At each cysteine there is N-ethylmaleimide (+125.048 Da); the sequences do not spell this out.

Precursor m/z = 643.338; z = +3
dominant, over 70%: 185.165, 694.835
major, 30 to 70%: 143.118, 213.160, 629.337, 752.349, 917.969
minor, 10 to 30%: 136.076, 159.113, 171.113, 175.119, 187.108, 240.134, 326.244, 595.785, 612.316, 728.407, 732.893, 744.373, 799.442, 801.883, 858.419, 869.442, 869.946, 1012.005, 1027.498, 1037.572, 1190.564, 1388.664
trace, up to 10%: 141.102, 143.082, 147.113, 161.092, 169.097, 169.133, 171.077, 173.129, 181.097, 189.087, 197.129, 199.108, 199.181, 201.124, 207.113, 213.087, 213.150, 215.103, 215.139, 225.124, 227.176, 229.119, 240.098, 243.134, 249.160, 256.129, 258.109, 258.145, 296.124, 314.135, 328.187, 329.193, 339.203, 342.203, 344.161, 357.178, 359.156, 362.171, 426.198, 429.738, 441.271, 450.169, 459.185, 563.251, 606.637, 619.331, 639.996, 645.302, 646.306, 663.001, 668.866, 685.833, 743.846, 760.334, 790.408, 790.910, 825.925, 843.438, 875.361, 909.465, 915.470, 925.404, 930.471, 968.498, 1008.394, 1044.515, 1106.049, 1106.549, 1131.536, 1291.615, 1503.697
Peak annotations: 136.076 (imm Y) | 143.118 (internal AV-CO) | 169.133 (internal VP-CO) | 171.113 (internal AV) | 175.119 (y1) | 181.097 (internal PT-H2O) | 185.165 (a2) | 187.108 (internal VD-CO) | 197.129 (internal VP) | 199.108 (internal PT) | 199.181 (internal LL-CO) | 213.087 (internal DP) | 213.160 (b2) | 215.103 (internal VD) | 227.176 (internal LL) | 296.124 (internal DPT-H2O) | 314.135 (internal DPT) | 326.244 (b3) | 328.187 (internal LVD) | 344.161 (internal PTY-H2O) | 362.171 (internal PTY) | 441.271 (internal LLVD) | 595.785 (y9(2+)) | 612.316 (y5-NH3) | 629.337 (y5) | 646.306 (y10(2+)) | 685.833 (y11-H2O(2+)) | 694.835 (y11(2+)) | 728.407 (y6) | 752.349 (y12(2+)) | 760.334 (internal PTYCAV) | 799.442 (y7) | 801.883 (y13(2+)) | 858.419 (y14(2+)) | 1027.498 (y8) | 1190.564 (y9) | 1291.615 (y10) | 1388.664 (y11) | 1503.697 (y12)
Assignment: VLLVDPTYCAVPNKDR 0.99
Mods: only the fixed ones | Elemental formula: C86H138N22O26S | Bond coverage: 11 of 15 | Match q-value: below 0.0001 | Protein's organism: Drosophila melanogaster | Neutral mass: 1926.992 Da | Residues the ladder does not order: V1-L2, P12-D15

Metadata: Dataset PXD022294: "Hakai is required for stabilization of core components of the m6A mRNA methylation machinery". The specimen is from Drosophila melanogaster. The sample was digested using trypsin. How were the spectra acquired? On Q Exactive Plus, using HCD.